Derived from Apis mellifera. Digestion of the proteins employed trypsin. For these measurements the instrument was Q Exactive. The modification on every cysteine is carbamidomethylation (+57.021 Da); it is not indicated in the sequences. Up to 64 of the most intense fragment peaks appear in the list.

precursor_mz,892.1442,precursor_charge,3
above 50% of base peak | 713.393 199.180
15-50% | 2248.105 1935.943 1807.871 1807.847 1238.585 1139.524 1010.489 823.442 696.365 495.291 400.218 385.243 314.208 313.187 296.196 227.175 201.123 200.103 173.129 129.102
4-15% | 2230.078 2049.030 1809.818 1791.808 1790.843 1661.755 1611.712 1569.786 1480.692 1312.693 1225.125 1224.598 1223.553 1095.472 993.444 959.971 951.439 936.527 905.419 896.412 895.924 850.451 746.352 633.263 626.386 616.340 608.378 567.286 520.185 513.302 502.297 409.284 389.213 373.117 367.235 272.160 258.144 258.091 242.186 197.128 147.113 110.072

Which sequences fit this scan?
ILSIAQIKPVMNQVECHPNLNQK
Match confidence: 98%

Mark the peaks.
147.11: y1, 389.21: y3, 502.30: y4, 616.34: y5, 713.39: y6, 850.45: y7, 1010.49: y8, 1139.52: y9, 1238.59: y10, 1480.69: y12, 1807.85: y15, 1935.94: y16, 2049.03: y17, 227.18: b2, 314.21: b3, 626.39: b6, 129.10: y1-H2O, 258.14: y2-NH3, 696.37: y6-NH3, 895.92: y15-NH3 2+, 959.97: y16-NH3 2+, 296.20: b3-H2O, 409.28: b4-H2O, 608.38: b6-H2O, 199.18: a2, 173.13: internal LS-CO, 197.13: internal PV, 200.10: internal AQ, 201.12: internal LS, 242.19: internal IK, 272.16: internal SIA, 313.19: internal IAQ, 385.24: internal LSIA, 400.22: internal SIAQ, 567.29: internal PNLNQ, 110.07: immonium H

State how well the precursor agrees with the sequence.
Calculated m/z: 892.1438; error: +0.5 ppm.

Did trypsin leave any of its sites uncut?
No, none.